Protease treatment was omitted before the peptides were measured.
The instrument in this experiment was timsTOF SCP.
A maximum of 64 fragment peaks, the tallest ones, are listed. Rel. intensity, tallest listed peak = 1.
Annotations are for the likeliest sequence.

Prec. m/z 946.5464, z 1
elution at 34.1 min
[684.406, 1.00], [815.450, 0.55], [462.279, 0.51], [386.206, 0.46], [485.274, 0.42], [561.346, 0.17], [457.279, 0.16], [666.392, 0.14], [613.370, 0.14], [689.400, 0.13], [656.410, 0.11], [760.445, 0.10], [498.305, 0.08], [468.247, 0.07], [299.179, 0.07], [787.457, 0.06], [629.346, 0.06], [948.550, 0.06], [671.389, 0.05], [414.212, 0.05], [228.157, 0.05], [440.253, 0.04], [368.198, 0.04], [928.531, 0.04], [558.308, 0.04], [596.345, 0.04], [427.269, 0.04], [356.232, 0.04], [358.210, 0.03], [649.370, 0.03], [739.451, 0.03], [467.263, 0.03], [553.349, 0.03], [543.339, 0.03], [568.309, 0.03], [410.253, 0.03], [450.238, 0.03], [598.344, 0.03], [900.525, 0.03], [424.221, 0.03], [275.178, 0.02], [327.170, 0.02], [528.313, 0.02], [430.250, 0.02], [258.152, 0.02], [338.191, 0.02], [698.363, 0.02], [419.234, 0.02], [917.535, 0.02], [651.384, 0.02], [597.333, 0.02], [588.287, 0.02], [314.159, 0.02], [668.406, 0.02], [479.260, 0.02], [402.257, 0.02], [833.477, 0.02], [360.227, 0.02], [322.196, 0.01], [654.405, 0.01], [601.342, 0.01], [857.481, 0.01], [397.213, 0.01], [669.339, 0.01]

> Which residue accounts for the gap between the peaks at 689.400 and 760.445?
The peaks are 71.045 apart, matching alanine (A) with residue mass 71.037.

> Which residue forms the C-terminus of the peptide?
L/I = leucine or isoleucine.

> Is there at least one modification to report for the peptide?
The answer is no.

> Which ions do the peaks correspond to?
b7 (684.406), b8 (815.450), y4 (462.279), b4 (386.206), b5 (485.274), y5 (561.346), a5 (457.279), b7-H2O (666.392), b6 (613.370), y6 (689.400), a7 (656.410), y7 (760.445), b5-NH3 (468.247), a8 (787.457), b4-H2O (368.198), prec-H2O (928.531), b6-NH3 (596.345), int(AQVK) (427.269), int(QVK) (356.232), a4 (358.210), b5-H2O (467.263), int(VKAM) (430.250)

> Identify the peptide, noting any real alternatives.
SVAQVKAMI
Confidence: almost certain, 99%

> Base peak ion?
The annotation at m/z 684.406 is b7, which stands for the first 7 residues (SVAQVKA), charge 1+.

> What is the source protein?
Ubiquitin D (UBD, O15205), residues 111 to 119.